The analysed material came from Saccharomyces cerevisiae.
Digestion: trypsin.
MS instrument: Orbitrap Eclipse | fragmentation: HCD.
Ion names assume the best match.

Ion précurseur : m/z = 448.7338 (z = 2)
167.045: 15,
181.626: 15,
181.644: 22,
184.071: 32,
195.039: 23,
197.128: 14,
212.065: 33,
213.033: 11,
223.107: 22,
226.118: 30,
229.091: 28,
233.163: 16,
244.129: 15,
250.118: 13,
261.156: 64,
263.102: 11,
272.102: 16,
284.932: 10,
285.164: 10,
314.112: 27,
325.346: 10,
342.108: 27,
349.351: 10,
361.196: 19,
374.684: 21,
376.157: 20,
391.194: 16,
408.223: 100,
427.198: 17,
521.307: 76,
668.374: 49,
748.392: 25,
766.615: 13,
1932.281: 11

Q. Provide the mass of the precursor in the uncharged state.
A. Take the m/z, subtract 1.00728, multiply what remains by 2, and you get 895.453 Da.

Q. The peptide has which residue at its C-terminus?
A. The residue is lysine (K).

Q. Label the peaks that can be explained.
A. y2 +NK (261.156); y3 +F (408.223); y4 +L (521.307); y5 +F (668.374); b2 +NN (229.091); b3 +F (376.157); y2-17 (244.129); y3-17 (391.194); b2-17 (212.065)

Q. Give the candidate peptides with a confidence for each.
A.
- NNFLFNK (high, 98%)

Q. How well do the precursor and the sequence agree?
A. Error -2.4 ppm vs. calculated m/z 448.7349.